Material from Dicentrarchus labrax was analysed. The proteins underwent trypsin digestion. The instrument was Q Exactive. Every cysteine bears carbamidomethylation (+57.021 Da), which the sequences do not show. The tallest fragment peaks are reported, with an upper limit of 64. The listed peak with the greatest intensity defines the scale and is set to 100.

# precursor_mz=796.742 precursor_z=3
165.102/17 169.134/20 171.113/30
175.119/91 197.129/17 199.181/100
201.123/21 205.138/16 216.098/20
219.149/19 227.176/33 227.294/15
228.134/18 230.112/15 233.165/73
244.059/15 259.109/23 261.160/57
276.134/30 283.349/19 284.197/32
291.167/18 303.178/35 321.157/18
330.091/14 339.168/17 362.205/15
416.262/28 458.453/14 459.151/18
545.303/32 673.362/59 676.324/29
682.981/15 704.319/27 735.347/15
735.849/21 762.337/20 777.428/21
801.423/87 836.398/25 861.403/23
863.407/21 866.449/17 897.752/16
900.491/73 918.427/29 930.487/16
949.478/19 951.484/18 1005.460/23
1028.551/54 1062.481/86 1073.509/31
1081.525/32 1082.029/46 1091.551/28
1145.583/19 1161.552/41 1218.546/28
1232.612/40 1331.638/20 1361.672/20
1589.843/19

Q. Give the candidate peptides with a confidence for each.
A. LLGFMRPDGASSQQVQQELQR
Estimated probability: 99%
Close rivals: none found

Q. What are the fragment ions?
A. 175.119 y1; 199.181 a2; 216.098 GAS internal; 227.176 b2; 284.197 b3; 303.178 y2; 416.262 y3; 545.303 y4; 673.362 y5; 801.423 y6; 900.491 y7; 930.487 b8; 1028.551 y8; 1081.525 y19^2; 1082.029 y19^2 isotope; 1145.583 b11; 1232.612 b12

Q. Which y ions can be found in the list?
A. y1, y2, y3, y4, y5, y6, y7, y8 and y19.

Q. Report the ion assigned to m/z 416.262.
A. m/z 416.262 is assigned as y3, that is, the last 3 residues (LQR), charge 1+.

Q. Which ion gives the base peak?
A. The peak at m/z 199.181 is assigned to a2, which represents the first 2 residues (LL), charge 1+, minus CO.